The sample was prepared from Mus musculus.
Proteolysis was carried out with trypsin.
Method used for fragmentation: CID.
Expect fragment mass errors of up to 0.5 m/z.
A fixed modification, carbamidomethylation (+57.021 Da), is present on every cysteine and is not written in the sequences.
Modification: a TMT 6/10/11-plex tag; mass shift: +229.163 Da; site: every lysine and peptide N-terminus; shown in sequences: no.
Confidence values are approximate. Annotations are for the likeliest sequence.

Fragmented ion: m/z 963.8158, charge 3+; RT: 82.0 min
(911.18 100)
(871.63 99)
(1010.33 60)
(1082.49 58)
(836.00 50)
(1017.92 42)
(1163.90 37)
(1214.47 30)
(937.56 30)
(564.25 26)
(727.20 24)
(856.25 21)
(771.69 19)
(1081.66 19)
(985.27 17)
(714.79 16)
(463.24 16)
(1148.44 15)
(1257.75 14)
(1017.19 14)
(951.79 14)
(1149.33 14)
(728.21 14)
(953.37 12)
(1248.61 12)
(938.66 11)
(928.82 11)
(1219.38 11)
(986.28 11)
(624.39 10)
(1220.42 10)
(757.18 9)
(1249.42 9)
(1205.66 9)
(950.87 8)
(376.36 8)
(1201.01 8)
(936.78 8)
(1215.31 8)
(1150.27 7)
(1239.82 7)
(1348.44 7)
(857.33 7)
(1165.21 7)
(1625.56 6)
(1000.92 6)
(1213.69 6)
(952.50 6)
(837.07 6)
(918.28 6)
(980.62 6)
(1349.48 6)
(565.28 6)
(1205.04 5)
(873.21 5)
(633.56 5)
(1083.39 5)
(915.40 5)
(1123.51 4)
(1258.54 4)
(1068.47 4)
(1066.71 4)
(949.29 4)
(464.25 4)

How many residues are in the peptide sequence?
21 residues long.

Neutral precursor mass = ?
It is 2888.426 Da, since (m/z − 1.00728) × 3 gives that value.

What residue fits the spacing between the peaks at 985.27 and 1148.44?
A difference of 163.17 is observed; it matches tyrosine (Y), residue mass 163.06.

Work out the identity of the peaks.
376.36 [y1], 463.24 [y2], 464.25 [y2 isotope], 564.25 [y3], 565.28 [y3 isotope], 624.39 [b10-H2O 2+], 633.56 [b10 2+], 714.79 [b11 2+], 727.20 [y4], 728.21 [y4 isotope], 757.18 [b5], 771.69 [b12 2+], 836.00 [b13 2+], 856.25 [y5], 857.33 [y5 isotope], 871.63 [b14 2+], 952.50 [y14-H2O 2+], 953.37 [b15 2+], 985.27 [y6], 986.28 [y6 isotope], 1000.92 [y15-H2O 2+], 1010.33 [y15 2+], 1017.92 [b16 2+], 1082.49 [b17 2+], 1148.44 [y7], 1163.90 [b18 2+], 1205.04 [b19-H2O 2+], 1214.47 [b19 2+], 1219.38 [y8], 1220.42 [y8 isotope], 1257.75 [b20 2+], 1348.44 [y9], 1349.48 [y9 isotope]

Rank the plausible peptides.
FGGEHNPPSIYLEAYEEYTSK
Confidence: firm, 99%

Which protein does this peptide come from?
Serine/threonine-protein kinase B-raf (Braf, P28028), residues 85 to 105.

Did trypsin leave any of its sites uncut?
There are none.

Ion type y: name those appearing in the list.
y1, y2, y3, y4, y5, y6, y7, y8, y9 and y15.

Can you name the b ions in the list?
b5, b10, b11, b12, b13, b14, b15, b16, b17, b18, b19 and b20.